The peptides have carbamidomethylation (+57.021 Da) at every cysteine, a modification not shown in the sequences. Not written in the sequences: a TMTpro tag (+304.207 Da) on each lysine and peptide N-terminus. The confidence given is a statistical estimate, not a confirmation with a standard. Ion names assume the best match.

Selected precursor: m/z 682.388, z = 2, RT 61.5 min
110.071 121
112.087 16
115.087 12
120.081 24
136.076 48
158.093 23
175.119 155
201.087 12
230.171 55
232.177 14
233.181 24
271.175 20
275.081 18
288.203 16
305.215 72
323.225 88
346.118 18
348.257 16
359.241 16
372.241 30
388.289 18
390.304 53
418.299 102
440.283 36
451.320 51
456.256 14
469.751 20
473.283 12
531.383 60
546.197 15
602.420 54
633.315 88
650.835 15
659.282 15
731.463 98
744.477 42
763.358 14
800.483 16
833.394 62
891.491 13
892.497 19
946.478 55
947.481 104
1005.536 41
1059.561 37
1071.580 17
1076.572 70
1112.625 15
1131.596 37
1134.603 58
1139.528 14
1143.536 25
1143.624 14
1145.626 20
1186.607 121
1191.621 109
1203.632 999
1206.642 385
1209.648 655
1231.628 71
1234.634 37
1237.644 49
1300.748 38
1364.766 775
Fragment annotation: {"R-NH3 immonium": 112.087, "y1-NH3": 158.093, "y1": 175.119, "y2-NH3": 271.175, "y2": 288.203, "cleaved tag": 305.215, "y3": 359.241, "a1": 390.304, "b1": 418.299, "y4-NH3": 456.256, "y4": 473.283, "b2": 531.383, "b3": 602.420, "y5": 633.315, "b4": 731.463, "y7": 833.394, "b5": 891.491, "y8": 946.478, "b6": 1005.536, "b7": 1076.572}
Possible peptides:
- IIAECNAIR (prob. 99%)
Formula: C52[13C]7H103N15[15N]2O17S | Monoisotopic mass: 1362.7614 Da | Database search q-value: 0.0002 | Protein: Catenin alpha 3 (Ctnna3, A0A0G2JX81) | Residues: 347-355 | Taxon: Rattus norvegicus | Precursor neutral mass: 1362.761 Da | Stretches of unproven order: none

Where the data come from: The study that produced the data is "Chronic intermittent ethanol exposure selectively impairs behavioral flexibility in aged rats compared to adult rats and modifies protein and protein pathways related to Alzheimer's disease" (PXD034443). This sample is of Rattus norvegicus origin. The sample: material: hippocampus; time: young adult (8 weeks old at start); tmt mix: ethanol gavage and water gavage rats; fraction: 3. Cleavage enzyme: trypsin. The measurements were made on Q Exactive HF.